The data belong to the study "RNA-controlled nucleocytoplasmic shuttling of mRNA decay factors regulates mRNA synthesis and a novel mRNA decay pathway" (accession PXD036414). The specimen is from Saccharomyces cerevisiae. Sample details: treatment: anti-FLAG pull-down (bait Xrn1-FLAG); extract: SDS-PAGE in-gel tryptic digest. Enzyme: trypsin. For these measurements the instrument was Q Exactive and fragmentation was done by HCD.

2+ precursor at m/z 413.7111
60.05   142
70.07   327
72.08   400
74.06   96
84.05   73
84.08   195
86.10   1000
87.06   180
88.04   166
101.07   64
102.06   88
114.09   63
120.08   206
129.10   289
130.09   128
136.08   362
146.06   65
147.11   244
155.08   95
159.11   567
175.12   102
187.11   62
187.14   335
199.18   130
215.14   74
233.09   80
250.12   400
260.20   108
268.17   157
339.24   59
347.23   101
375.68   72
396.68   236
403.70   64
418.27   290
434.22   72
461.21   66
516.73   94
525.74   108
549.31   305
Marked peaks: immonium S (60.05) | immonium K-NH3 (84.08) | immonium L/I (86.10) | a1+ (87.06) | y1-H2O+ (129.10) | y1-NH3+ (130.09) | immonium Y (136.08) | y1+ (147.11) | a2+ (250.12) | y2+ (260.20) | y3+ (347.23) | y4+ (418.27) | y5+ (549.31)
Peptide: NYMASLK
Est. probability: 99%
Modifications: none
Molecular formula: C36H59N9O11S
Calculated mass: 825.4055 Da
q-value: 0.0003
Protein's organism: Saccharomyces cerevisiae
Precursor neutral mass: 825.408 Da